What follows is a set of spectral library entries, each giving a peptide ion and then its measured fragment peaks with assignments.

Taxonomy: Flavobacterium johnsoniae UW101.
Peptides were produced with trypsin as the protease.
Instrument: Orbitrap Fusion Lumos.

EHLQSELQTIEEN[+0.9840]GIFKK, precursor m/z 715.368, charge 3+
187.144 212 "int(TI-CO)"
215.139 354 "int(TI)"
242.150 147 "int(LQ)"
243.134 352 "int(EL)"
249.098 232 "b2-H2O"
267.109 318 "b2"
275.208 210 "y2"
276.171 211 "int(FK)"
380.193 251 "b3"
382.173 280
422.277 200 "y3"
469.255 161
495.255 146
508.253 144 "b4"
524.756 173 "b9-H2O^2"
592.382 462 "y5"
660.370 176
706.316 323 "b6-H2O"
707.410 410 "y6"
724.326 635 "b6"
789.410 224
818.439 158 "y7-H2O"
819.403 221 "b7-H2O"
836.450 474 "y7"
837.412 354 "b7"
851.459 127
923.473 252
936.480 431
947.476 348
965.491 999 "y8"
987.472 181
994.515 166
1048.508 280 "b9-H2O"
1066.516 197 "b9"
1078.580 356 "y9"
1123.555 124
1179.625 412 "y10"
1186.600 138
1187.553 194
1220.625 133
Confidence: confident

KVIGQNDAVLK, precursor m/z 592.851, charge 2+
110.071 46
119.065 35
127.756 32
129.102 999 "y1-H2O"
130.086 101 "y1-NH3"
147.112 234 "y1"
147.437 38
183.148 132
185.164 54
186.123 49
197.165 99
211.144 50 "b2-NH3"
228.170 126 "b2"
241.978 42
260.196 263 "y2"
299.810 50
323.243 62 "b3-H2O"
341.253 75 "b3"
373.199 51
430.300 81 "y4"
444.723 52
447.255 81
550.110 60
633.283 49
659.372 103 "y6"
698.341 60
738.375 63 "b7-NH3"
826.443 67 "b8"
844.450 347 "y8"
857.272 53
917.329 51
925.504 241 "b9"
957.533 676 "y9"
1038.587 76 "b10"
1056.600 245 "y10"
Confidence: confident